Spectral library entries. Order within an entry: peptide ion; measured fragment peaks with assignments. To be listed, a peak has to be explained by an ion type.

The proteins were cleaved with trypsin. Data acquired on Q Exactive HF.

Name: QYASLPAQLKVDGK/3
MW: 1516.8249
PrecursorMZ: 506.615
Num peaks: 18
129.102 100 y1-H2O
130.087 10 y1-NH3
136.076 53 imm Y
147.113 12 y1
186.124 15 y2-H2O
204.135 44 y2
264.134 17 a2
274.119 13 b2-H2O
275.101 11 b2-NH3
297.157 28 int. PAQ
319.162 12 y3
346.139 9 b3-NH3
418.232 16 y4
545.272 20 b5-H2O
546.325 10 y5
659.405 12 y6
787.473 9 y7
955.557 17 y9
Posterior probability: 99%

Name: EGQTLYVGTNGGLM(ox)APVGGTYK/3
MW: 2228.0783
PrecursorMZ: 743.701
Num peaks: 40
129.102 20 y1-H2O
130.086 9 y1-NH3
136.076 38 imm Y
147.113 10 y1
159.077 5 a2
169.061 11 b2-H2O
169.133 18 int. PV-CO
186.087 17 int. GQ
187.144 9 int. TL-CO
191.084 12 int. M(ox)A-CO
197.129 12 int. PV
215.139 13 int. TL
216.097 7 int. TN
219.080 6 int. M(ox)A
228.134 5 int. GGL
229.093 5 int. NGG
263.139 7 y5++
287.135 6 a3
297.120 20 b3-H2O
310.176 12 y2
311.172 8 int. PVGG
315.130 12 b3
330.139 5 int. GTNG
378.202 6 int. TLY
398.166 24 b4-H2O
411.222 5 y3
412.221 6 int. PVGGT
416.178 6 b4
468.247 10 y4
511.252 14 b5-H2O
525.267 44 y5
529.263 6 b5
624.336 13 y6
674.312 9 b6-H2O
703.377 8 y7-H2O
721.387 100 y7
792.425 47 y8
875.465 19 y9-CH4SO
939.461 20 y9
1102.586 5 y12-CH4SO
Posterior probability: 99%

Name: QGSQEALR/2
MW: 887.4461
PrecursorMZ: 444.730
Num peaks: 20
157.108 3 y1-H2O
158.092 25 a2
168.077 7 b2-H2O
169.061 7 b2-NH3
175.119 100 y1
255.109 6 b3-H2O
256.092 4 b3-NH3
271.176 2 y2-NH3
273.118 3 b3
288.203 7 y2
359.239 16 y3
435.724 7 parent-H2O++
470.270 3 y4-H2O
488.283 16 y4
512.210 3 b5-H2O
583.246 4 b6-H2O
599.315 14 y5-NH3
616.342 4 y5
703.376 9 y6
760.395 8 y7
Posterior probability: 99%

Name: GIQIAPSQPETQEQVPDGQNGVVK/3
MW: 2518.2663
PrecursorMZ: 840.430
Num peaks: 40
129.102 25 y1-H2O
130.087 5 y1-NH3
143.118 26 a2
147.113 11 y1
171.113 24 b2
185.093 7 int. PS
197.129 8 int. VP
199.107 5 int. PE-CO
213.087 8 int. PD
214.156 12 int. IQ-CO
226.120 6 int. QP
227.103 10 int. PE
230.114 13 int. TQ
242.149 19 int. IQ
246.182 8 y2
258.110 5 int. QE
295.139 13 int. PSQ-H2O
299.171 72 b3
313.152 15 int. PSQ
313.188 6 int. QIA
325.188 9 int. QVP
328.151 6 int. PET
370.212 18 int. NGVV
384.188 7 int. APSQ
402.273 6 y4
412.256 21 b4
455.297 8 a5
456.210 12 int. QPET
457.240 7 y9++
483.296 13 b5
516.315 9 y5
539.247 7 int. PSQPE
569.236 5 int. PDGQNG
701.395 26 y7
713.313 19 int. PETQEQ
816.413 10 y8
895.459 5 y9-H2O
896.449 9 y9-NH3
913.474 100 y9
1012.547 12 y10
Posterior probability: 99%

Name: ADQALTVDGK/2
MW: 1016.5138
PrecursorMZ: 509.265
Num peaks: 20
129.102 77 y1-H2O
130.086 19 y1-NH3
147.113 25 y1
159.076 28 a2
173.128 15 int. TV-CO
186.125 15 y2-H2O
187.070 50 b2
197.130 11 int. LT-H2O
201.122 12 int. TV
204.134 100 y2
215.138 11 int. LT
244.092 36 int. DQ
297.121 14 b3-H2O
298.102 17 b3-NH3
315.129 52 b3
319.161 83 y3
418.230 40 y4
519.277 65 y5
632.357 45 y6
703.396 43 y7
Posterior probability: 99%